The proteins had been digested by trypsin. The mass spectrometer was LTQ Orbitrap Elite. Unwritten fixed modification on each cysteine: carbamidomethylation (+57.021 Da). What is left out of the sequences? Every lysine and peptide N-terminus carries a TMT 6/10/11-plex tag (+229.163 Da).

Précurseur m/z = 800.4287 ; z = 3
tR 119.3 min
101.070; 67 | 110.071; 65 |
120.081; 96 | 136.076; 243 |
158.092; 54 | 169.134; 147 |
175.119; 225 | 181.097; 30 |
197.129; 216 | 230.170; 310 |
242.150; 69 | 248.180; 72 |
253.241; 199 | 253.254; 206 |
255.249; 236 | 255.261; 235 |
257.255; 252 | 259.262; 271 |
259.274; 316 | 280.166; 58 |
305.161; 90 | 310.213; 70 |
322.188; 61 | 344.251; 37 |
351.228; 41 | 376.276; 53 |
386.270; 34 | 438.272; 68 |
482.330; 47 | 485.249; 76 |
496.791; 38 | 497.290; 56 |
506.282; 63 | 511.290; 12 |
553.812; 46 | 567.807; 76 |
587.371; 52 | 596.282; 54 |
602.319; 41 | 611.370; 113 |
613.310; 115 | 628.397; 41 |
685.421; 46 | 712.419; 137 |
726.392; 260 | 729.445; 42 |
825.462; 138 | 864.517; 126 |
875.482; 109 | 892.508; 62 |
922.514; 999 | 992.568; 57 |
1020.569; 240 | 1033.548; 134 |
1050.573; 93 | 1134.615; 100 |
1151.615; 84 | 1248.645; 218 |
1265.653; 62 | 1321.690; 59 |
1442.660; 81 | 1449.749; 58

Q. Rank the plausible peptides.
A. RLETYQNNTQPVLQYFR
Est. probability: 99%

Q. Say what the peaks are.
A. 101.070 (Q immonium) | 120.081 (F immonium) | 136.076 (Y immonium) | 158.092 (y1-NH3) | 169.134 (internal PV-CO) | 175.119 (y1) | 197.129 (internal PV) | 230.170 (cleaved tag) | 242.150 (internal LQ) | 305.161 (y2-NH3) | 310.213 (internal PVL) | 322.188 (y2) | 386.270 (b1) | 438.272 (internal QPVL) | 482.330 (b2-NH3) | 485.249 (y3) | 567.807 (b7++) | 596.282 (y4-NH3) | 611.370 (b3-NH3) | 613.310 (y4) | 628.397 (b3) | 712.419 (b4-NH3) | 726.392 (y5) | 729.445 (b4) | 825.462 (y6) | 864.517 (a5) | 875.482 (b5-NH3) | 892.508 (b5) | 922.514 (y7) | 992.568 (a6) | 1020.569 (b6) | 1033.548 (y8-NH3) | 1050.573 (y8) | 1134.615 (b7) | 1151.615 (y9) | 1248.645 (b8) | 1265.653 (y10)

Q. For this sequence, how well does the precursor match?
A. Since the calculated m/z is 800.4272, the error works out to +1.9 ppm.

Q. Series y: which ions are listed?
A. y1, y2, y3, y4, y5, y6, y7, y8, y9 and y10.